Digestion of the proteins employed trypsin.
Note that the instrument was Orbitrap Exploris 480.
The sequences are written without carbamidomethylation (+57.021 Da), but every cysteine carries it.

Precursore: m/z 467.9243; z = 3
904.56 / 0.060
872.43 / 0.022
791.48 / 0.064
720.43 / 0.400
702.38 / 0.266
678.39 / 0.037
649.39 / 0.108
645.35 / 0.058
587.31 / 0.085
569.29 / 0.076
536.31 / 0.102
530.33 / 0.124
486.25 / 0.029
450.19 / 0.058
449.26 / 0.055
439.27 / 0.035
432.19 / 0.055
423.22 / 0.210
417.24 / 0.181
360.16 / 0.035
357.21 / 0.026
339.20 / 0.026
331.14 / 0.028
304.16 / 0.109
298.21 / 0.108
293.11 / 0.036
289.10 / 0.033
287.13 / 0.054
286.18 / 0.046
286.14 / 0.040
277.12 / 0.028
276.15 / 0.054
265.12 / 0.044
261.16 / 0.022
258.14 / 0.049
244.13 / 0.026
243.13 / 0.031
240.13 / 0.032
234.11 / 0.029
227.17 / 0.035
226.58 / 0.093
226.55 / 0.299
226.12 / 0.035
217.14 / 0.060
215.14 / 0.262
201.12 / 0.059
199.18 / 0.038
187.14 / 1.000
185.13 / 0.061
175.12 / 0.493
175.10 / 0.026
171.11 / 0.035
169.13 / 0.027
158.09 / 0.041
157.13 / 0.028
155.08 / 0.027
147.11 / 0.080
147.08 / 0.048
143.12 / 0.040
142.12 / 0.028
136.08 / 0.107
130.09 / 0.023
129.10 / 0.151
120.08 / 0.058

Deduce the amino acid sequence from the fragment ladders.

Converting the precursor at m/z 467.9243 (3+) to neutral mass gives 1400.751 Da.

y ladder as read from the C-terminus, with water plus a proton (19.018) as the base:
y1 175.12: +156.10 = R
y2 304.16: +129.04 = E
y3 417.24: +113.08 = L/I
y4 530.33: +113.09 = L/I
y5 645.35: +115.02 = D
y6 702.38: +57.03 = G
Whole peptide (MH+) minus the last y ion: 699.38 = a gap of unknown composition

b ladder (N-terminus first), start = proton (1.007):
b2 244.13: +243.12 = a gap that could be D + K, or R + S
b3 357.21: +113.08 = L/I
b4 486.25: +129.04 = E
b5 587.31: +101.06 = T
b(n) 872.43: +285.12 = a gap of unknown composition

From b 587.31, y 702.38 and the neutral mass: 113.08 = L/I

So far the sequence reads [gap 243.12]LETLGDLLER, with masses in place of the unread parts. I and L are not distinguished.

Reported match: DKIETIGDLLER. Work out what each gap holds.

243.12: DK, 243.122 by calculation
The whole peptide comes to 1400.751 Da, against 1400.751 measured.

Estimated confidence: secure
Fragment annotation:
158.09 → y1-17
175.12 → y1
226.12 → b2-18
244.13 → b2
286.14 → int IGD
287.13 → y2-17
304.16 → y2
339.20 → b3-18
357.21 → b3
417.24 → y3
486.25 → b4
530.33 → y4
569.29 → b5-18
587.31 → b5
645.35 → y5
702.38 → y6
872.43 → b8